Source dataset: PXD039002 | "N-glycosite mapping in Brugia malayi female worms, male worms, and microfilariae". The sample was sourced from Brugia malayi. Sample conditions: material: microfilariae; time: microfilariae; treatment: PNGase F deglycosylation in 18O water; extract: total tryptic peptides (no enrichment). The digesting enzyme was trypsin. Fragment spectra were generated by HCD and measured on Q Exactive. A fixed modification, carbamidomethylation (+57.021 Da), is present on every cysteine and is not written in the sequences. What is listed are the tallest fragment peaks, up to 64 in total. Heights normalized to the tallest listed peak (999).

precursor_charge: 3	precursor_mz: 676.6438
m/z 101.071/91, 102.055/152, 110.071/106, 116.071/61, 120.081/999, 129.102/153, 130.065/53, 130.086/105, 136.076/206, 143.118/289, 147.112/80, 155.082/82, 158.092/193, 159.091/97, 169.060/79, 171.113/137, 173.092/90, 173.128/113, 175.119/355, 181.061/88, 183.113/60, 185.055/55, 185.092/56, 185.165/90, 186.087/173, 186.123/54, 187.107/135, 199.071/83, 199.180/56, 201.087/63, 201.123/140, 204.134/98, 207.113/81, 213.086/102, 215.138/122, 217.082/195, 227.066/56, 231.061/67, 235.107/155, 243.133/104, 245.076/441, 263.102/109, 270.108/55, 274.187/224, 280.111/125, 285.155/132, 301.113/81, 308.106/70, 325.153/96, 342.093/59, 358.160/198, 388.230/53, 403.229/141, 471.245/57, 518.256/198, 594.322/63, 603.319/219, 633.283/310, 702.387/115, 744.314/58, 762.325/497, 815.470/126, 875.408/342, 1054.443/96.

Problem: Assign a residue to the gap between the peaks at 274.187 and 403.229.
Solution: The separation is 129.042, consistent with glutamate (E) at residue mass 129.043.

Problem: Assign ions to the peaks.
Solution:
175.119 → y1 +R
274.187 → y2 +V
403.229 → y3 +E
518.256 → y4 +D
633.283 → y5 +D
762.325 → y6 +E
875.408 → y7 +L
171.113 → b2 +AV
285.155 → b3 +N
1054.443 → b10
158.092 → y1-NH3
744.314 → y6-H2O
143.118 → a2
186.087 → internal NA
207.113 → internal FS-CO
215.138 → internal LE-CO
217.082 → internal ED-CO
227.066 → internal ED-H2O
231.061 → internal DD
235.107 → internal FS
243.133 → internal LE
245.076 → internal ED
263.102 → internal DF
301.113 → internal NAD
358.160 → internal LED
102.055 → imm(E)
120.081 → imm(F)

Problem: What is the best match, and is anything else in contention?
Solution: AVNADFSSFDVLEDDEVR
Match confidence: high, 99%

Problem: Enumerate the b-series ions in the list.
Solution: b2, b3 and b10.

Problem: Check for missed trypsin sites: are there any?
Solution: No, none.

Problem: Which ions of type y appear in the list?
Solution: y1, y2, y3, y4, y5, y6 and y7.